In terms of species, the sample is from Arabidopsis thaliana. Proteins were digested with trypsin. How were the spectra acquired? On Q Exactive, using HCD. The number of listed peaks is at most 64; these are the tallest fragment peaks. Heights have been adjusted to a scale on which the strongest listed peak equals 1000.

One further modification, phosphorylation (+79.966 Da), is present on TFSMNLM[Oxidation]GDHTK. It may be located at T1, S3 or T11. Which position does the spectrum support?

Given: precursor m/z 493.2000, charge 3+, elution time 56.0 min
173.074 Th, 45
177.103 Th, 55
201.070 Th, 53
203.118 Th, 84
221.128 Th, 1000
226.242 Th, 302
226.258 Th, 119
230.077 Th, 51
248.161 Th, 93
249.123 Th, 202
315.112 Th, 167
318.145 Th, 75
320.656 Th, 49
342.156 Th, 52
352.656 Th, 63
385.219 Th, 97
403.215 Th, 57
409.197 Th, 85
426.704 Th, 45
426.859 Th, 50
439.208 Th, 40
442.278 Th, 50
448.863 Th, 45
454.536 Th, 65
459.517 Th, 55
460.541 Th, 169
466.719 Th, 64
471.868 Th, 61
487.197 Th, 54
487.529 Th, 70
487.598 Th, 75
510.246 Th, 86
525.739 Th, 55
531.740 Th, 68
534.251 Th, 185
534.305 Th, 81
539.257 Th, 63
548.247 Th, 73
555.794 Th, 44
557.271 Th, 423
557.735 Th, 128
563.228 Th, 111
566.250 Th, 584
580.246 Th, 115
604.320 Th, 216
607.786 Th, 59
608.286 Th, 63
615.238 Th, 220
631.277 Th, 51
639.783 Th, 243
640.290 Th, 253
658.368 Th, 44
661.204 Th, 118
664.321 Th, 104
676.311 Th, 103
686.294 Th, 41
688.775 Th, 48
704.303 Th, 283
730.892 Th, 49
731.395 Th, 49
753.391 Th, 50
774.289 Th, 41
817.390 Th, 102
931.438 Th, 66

Judged by b2 at 249.123, y10^2+ at 615.238 and y11^2+ at 688.775, the fit is to S3 and not to T1. Putting the modification on S3 matches y5 at 557.271, b5 at 661.204 and y6 at 704.303; putting it on T11 does not. The modification sits at S3, so the peptide is TFS[Phospho]MNLM[Oxidation]GDHTK.

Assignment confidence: high
Assigned peaks: 221.128 (a2), 566.250 (y10-H3PO4^2+), 557.271 (y5), 704.303 (y6), 640.290 (y11-H3PO4^2+ 13C), 639.783 (y11-H3PO4^2+), 615.238 (y10^2+), 249.123 (b2), 460.541 (precursor-H3PO4^3+), 661.204 (b5), 563.228 (b5-H3PO4), 676.311 (b6-H3PO4), 817.390 (y7), 385.219 (y3), 248.161 (y2), 409.197 (y7^2+), 318.145 (b3-H3PO4), 487.529 (precursor-NH3^3+), 531.740 (y9^2+), 931.438 (y8), 352.656 (y6^2+), 539.257 (y5-H2O), 471.868 (precursor-CH4SO^3+), 459.517 (y11^3+), 487.197 (precursor-H2O^3+), 753.391 (y7-CH4SO), 320.656 (y6-CH4SO^2+), 688.775 (y11^2+), 686.294 (y6-H2O), 774.289 (b6)